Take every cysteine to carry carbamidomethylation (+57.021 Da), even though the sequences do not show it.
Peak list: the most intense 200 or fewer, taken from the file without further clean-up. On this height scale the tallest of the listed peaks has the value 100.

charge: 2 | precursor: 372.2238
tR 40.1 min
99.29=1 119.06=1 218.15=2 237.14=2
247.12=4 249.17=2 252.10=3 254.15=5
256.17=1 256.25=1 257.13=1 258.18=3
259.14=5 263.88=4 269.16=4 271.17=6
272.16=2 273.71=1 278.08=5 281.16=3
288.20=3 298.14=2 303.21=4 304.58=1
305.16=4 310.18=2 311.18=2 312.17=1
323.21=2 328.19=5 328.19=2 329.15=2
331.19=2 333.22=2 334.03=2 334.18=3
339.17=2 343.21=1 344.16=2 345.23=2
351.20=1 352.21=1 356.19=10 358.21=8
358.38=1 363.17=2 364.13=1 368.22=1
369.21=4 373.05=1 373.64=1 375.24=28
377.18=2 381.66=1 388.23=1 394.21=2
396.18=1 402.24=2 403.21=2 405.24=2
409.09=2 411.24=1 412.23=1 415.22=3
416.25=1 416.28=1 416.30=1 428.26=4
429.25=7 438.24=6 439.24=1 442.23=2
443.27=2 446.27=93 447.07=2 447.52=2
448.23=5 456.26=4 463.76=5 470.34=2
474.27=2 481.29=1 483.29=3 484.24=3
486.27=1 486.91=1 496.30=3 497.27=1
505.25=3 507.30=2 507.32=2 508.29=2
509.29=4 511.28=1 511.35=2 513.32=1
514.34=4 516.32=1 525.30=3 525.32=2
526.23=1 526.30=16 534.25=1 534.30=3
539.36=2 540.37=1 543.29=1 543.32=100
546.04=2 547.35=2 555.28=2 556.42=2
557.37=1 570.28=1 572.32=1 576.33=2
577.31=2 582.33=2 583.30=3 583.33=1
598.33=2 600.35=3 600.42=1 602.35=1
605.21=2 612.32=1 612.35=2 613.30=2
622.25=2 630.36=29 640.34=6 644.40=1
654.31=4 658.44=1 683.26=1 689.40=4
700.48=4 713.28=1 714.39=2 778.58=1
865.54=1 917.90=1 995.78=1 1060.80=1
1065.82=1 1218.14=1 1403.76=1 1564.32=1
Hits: {"LSPASLR": "98%"}
Mods: none
Monoisotopic mass: 742.4337 Da
Intensity explained: 55%
From protein: Stress response protein ish1 (ish1, Q9Y7X6)
Protein positions: 159-165
Organism: Schizosaccharomyces pombe
Peaks accounted for:
271.17 → y2-NH3+
272.16 → y5++
288.20 → y2+
351.20 → b4-H2O+
358.21 → y3-NH3+
369.21 → b4+
375.24 → y3+
428.26 → y4-H2O+
429.25 → y4-NH3+
438.24 → b5-H2O+
439.24 → b5-H2O+ isotope
446.27 → y4+
525.32 → y5-H2O+
526.30 → y5-NH3+
543.32 → y5+
612.35 → y6-H2O+
630.36 → y6+

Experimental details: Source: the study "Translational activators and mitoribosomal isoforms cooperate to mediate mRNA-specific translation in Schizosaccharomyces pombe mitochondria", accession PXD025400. Source organism: Schizosaccharomyces pombe 927. The study identifies translational activators (Cbp7, Cbp8) and partners controlling Cytb and Cox1 synthesis in fission yeast mitochondria. cMyc-tagged Cbp7, Mrh5 and Ppr4 were immunoprecipitated from mitochondrial extracts, with an untagged wild type as control, and co-purifying proteins were identified by LC-MS/MS. Conditions of this sample: material: mitochondria; extract: anti-cMyc immunoprecipitate. The sample was digested using trypsin. Measured on timsTOF Pro.